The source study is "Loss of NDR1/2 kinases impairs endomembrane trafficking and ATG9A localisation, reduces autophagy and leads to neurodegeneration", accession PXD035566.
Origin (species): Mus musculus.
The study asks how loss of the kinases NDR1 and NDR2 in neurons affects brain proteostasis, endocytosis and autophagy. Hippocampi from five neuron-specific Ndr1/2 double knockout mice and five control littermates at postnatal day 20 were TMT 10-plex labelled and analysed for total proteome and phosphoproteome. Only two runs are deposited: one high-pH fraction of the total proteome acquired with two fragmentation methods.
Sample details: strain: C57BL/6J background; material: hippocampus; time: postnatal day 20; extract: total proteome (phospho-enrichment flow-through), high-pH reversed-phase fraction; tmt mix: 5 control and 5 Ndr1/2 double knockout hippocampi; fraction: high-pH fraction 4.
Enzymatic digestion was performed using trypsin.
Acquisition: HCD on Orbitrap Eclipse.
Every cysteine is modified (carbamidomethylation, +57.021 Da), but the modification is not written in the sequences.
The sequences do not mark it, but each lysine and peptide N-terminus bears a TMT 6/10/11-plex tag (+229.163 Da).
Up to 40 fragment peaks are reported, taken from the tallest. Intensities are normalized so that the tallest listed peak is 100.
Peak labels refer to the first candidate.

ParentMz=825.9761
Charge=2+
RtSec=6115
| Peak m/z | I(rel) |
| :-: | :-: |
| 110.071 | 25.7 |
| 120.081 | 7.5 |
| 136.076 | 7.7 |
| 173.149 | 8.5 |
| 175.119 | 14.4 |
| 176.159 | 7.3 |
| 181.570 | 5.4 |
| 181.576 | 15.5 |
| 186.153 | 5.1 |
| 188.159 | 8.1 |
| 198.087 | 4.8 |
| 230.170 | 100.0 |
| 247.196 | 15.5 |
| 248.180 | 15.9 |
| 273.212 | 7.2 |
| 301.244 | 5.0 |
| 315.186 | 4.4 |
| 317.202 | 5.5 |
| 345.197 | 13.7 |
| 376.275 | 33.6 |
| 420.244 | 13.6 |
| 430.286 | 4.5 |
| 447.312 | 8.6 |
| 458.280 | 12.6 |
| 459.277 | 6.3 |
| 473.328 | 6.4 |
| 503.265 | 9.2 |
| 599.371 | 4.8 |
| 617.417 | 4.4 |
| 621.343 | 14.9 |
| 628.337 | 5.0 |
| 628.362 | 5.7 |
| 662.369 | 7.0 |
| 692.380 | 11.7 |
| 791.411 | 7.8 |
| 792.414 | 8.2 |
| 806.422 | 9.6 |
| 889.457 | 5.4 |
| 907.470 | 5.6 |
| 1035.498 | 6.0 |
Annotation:
376.275,y1
447.312,y2
420.244,b1
662.369,b3
791.411,b4
430.286,y2-NH3
230.170,tag ion
Matches:
#1 W(+3.99)LEEVSQVAK - high, 90%
Modifications: oxidation to kynurenine on W1; Formula: C69[13C]8H125N15[15N]2O22; Matched intensity: 37%; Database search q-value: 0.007; Source protein: Numb-like protein (Numbl, O08919); Residues: 416-425; Protein's organism: Mus musculus; Order not shown by the fragments: L2-E3, V5-V8